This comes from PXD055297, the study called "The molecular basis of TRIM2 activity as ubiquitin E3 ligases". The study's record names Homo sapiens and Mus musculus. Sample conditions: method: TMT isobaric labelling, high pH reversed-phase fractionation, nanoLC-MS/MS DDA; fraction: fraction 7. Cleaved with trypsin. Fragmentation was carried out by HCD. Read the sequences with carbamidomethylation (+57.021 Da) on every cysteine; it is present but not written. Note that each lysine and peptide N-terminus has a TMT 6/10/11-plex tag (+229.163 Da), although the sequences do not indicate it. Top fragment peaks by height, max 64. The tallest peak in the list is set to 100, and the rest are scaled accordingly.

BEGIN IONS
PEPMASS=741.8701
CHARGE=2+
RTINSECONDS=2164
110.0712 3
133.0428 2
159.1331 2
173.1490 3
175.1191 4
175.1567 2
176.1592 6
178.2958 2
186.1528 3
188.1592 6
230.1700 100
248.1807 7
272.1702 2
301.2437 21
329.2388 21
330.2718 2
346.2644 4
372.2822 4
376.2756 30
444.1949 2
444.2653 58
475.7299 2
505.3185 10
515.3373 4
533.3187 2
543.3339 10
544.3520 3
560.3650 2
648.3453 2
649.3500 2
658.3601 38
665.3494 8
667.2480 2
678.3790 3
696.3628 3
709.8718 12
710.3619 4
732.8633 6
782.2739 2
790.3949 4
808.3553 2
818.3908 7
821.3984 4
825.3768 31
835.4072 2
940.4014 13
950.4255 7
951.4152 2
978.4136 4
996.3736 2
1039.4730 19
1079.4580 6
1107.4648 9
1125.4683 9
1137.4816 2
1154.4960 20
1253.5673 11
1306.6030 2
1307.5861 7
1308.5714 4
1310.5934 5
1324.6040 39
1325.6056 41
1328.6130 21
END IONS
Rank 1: VDVDCCEK (secure)
Mods: only the fixed ones; Monoisotopic mass: 1481.7260 Da; Precursor error: -0.2 ppm; Explained intensity: 63%; Backbone bonds with an ion: 7 of 7; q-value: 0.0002; Measured neutral mass: 1481.726 Da
Peak assignments:
y1 376.2756
y2 505.3185
y3 665.3494
y4 825.3768
y5 940.4014
y6 1039.4730
y7 1154.4960
b1 329.2388
b2 444.2653
b3 543.3339
b4 658.3601
b5 818.3908
b6 978.4136
b7 1107.4648
y4-17 808.3553
y7-17 1137.4816
a1 301.2437
a3 515.3373
a5 790.3949
a6 950.4255
p-18^2 732.8633
imm C(cam) 133.0428
whole tag 230.1700